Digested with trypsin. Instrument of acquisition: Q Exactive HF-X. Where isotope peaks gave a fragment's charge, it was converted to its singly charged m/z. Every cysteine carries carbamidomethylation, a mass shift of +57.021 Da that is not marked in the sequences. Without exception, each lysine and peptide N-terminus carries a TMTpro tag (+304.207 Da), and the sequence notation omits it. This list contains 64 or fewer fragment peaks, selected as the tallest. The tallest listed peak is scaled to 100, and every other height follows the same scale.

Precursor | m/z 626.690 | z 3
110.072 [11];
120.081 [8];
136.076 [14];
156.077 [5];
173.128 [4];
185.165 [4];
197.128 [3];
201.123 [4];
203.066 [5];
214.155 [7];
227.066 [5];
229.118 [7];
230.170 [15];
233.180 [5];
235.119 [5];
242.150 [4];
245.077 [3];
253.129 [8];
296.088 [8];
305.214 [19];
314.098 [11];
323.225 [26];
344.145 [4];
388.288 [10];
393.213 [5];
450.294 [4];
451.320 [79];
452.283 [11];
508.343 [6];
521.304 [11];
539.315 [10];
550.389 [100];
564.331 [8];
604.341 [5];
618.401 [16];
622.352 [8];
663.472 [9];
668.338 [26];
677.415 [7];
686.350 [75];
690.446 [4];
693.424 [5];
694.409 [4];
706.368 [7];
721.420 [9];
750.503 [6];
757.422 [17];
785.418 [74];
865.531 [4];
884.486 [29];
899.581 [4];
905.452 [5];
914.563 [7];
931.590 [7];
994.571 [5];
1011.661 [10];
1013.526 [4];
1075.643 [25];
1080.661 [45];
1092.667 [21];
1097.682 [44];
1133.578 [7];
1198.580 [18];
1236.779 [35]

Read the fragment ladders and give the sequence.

The neutral mass of the precursor (m/z 626.690, 3+) is 1877.048 Da.

y series, read from the C-terminus, starting from water plus a proton (19.018):
y1 451.320: +432.302 = K(+304.21)
y2 550.389: +99.069 = V
y3 663.472: +113.083 = L/I
y4 750.503: +87.031 = S
y5 865.531: +115.028 = D
y6 994.571: +129.040 = E
Step from the last y ion to MH+: 883.48 = a gap, left open

b series read N-terminus first; origin at a proton (1.007):
b1 452.283: +451.276 = F with the terminal +304.21
b2 539.315: +87.032 = S
b3 686.350: +147.035 = M(+15.99)
b4 785.418: +99.068 = V
b5 884.486: +99.068 = V
b6 1013.526: +129.040 = E

The matched peptide reads FSM[Oxidation]VVEDSIVK and has a calculated mass of 1877.047 Da. The mass differences alone cannot distinguish L from I.

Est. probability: 0.99
Explained peaks: imm. F = 120.081, internal-SI-CO = 173.128, internal-SI = 201.123, internal-DS = 203.066, internal-ED-H2O = 227.066, internal-VE = 229.118, internal-ED = 245.077, whole tag = 305.214, internal-VED = 344.145, y1 = 451.320, b1 = 452.283, b2-H2O = 521.304, b2 = 539.315, y2 = 550.389, b3-CH4SO = 622.352, y3 = 663.472, b3-H2O = 668.338, b3 = 686.350, b4-CH4SO = 721.420, y4 = 750.503, a4 = 757.422, b4 = 785.418, y5 = 865.531, b5 = 884.486, y6 = 994.571, b6 = 1013.526